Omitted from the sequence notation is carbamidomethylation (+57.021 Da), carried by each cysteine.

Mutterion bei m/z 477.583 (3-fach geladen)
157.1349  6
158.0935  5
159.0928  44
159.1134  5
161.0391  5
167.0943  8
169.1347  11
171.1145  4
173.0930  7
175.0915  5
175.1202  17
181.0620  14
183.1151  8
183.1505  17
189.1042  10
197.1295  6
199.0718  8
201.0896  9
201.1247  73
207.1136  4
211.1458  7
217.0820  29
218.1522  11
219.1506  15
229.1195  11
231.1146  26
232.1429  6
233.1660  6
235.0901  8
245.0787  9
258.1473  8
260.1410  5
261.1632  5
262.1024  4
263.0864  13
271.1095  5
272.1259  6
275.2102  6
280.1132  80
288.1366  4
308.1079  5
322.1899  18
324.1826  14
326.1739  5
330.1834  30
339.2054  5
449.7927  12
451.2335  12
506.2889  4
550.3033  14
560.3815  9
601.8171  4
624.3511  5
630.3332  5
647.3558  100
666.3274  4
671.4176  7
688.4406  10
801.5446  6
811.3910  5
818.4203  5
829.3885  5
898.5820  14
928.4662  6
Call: unidentified

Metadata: The sample was prepared from Bombyx mori. Conditions of this sample: material: whole animal; time: egg, freshly laid (white); stage: egg. Cleavage enzyme: trypsin. These are HCD spectra acquired on Orbitrap Exploris 480.